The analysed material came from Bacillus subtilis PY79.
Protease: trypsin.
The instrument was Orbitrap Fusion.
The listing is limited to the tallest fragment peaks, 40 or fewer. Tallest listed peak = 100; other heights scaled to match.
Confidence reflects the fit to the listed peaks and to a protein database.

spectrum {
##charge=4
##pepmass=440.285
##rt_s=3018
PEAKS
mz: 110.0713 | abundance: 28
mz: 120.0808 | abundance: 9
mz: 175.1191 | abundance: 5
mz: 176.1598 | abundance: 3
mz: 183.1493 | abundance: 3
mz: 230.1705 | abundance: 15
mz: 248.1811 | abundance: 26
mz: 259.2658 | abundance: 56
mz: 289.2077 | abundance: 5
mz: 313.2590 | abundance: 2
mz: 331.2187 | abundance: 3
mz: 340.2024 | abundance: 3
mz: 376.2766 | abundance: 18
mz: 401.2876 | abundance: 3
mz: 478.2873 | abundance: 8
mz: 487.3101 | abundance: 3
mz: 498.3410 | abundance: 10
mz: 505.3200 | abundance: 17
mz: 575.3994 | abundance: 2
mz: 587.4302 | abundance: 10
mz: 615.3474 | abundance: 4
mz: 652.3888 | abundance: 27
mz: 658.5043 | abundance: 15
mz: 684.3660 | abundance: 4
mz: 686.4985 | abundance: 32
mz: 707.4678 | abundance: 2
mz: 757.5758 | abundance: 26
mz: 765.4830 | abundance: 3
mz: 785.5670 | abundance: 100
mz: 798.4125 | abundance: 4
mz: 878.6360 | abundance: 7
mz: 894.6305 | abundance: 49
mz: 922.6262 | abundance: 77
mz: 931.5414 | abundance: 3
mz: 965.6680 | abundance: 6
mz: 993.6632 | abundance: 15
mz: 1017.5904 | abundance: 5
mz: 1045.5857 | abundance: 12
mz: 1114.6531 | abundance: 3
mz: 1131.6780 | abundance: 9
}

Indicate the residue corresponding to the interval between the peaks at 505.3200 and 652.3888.
Spacing 147.0688 -> phenylalanine (F), residue mass 147.0684.

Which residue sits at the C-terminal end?
Lysine (K)

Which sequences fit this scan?
(tmt)-K(tmt)VVHAIFEK(tmt)
How sure: confident

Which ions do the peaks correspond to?
110.0713,imm H
120.0808,imm F
230.1705,tag ion
376.2766,y1
478.2873,y6-18^2
487.3101,y2-18
505.3200,y2
587.4302,b1
652.3888,y3
658.5043,a2
686.4985,b2
757.5758,a3
785.5670,b3
894.6305,a4
922.6262,b4
965.6680,a5
993.6632,b5

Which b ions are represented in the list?
b1, b2, b3, b4 and b5.